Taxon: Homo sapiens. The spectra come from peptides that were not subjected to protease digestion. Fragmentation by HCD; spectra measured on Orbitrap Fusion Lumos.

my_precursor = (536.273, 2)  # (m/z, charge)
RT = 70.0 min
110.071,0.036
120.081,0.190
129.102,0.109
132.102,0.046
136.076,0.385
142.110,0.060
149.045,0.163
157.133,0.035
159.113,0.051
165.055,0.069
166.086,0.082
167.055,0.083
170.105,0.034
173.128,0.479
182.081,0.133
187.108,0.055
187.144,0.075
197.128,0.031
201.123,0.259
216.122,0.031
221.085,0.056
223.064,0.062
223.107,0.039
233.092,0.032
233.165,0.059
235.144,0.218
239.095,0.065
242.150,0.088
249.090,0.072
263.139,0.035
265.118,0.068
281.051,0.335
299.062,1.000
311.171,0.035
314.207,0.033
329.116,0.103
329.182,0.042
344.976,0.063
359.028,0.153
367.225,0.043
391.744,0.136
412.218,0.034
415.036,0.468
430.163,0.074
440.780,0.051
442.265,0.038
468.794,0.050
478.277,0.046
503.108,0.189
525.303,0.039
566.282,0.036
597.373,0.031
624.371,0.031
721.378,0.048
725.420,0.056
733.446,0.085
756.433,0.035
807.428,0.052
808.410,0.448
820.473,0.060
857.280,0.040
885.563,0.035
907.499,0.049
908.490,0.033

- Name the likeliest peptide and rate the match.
  TVIQSLTM(+15.99)Y
Estimated confidence: 0.99

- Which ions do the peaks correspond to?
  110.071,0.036 [unknown]
120.081,0.190 [unknown]
129.102,0.109 [unknown]
132.102,0.046 [unknown]
136.076,0.385 [Imm-Y]
142.110,0.060 [unknown]
149.045,0.163 [unknown]
157.133,0.035 [unknown]
159.113,0.051 [unknown]
165.055,0.069 [unknown]
166.086,0.082 [unknown]
167.055,0.083 [unknown]
170.105,0.034 [unknown]
173.128,0.479 [a2]
182.081,0.133 [y1]
187.108,0.055 [unknown]
187.144,0.075 [unknown]
197.128,0.031 [unknown]
201.123,0.259 [b2]
216.122,0.031 [unknown]
221.085,0.056 [unknown]
223.064,0.062 [unknown]
223.107,0.039 [unknown]
233.092,0.032 [unknown]
233.165,0.059 [unknown]
235.144,0.218 [unknown]
239.095,0.065 [unknown]
242.150,0.088 [unknown]
249.090,0.072 [unknown]
263.139,0.035 [unknown]
265.118,0.068 [y2-CH4SO]
281.051,0.335 [unknown]
299.062,1.000 [unknown]
311.171,0.035 [int. IQS-H2O]
314.207,0.033 [b3]
329.116,0.103 [y2]
329.182,0.042 [int. IQS]
344.976,0.063 [unknown]
359.028,0.153 [unknown]
367.225,0.043 [unknown]
391.744,0.136 [unknown]
412.218,0.034 [unknown]
415.036,0.468 [unknown]
430.163,0.074 [y3]
440.780,0.051 [unknown]
442.265,0.038 [b4]
468.794,0.050 [unknown]
478.277,0.046 [unknown]
503.108,0.189 [unknown]
525.303,0.039 [unknown]
566.282,0.036 [y5-CH4SO]
597.373,0.031 [unknown]
624.371,0.031 [b6-H2O]
721.378,0.048 [unknown]
725.420,0.056 [b7-H2O]
733.446,0.085 [unknown]
756.433,0.035 [unknown]
807.428,0.052 [y7-CH4SO]
808.410,0.448 [unknown]
820.473,0.060 [unknown]
857.280,0.040 [unknown]
885.563,0.035 [unknown]
907.499,0.049 [unknown]
908.490,0.033 [unknown]

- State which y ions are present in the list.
  y1, y2 and y3.

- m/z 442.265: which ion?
  Ion b4 is the peak at m/z 442.265: the first 4 residues (TVIQ), charge 1+.

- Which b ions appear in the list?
  b2, b3 and b4.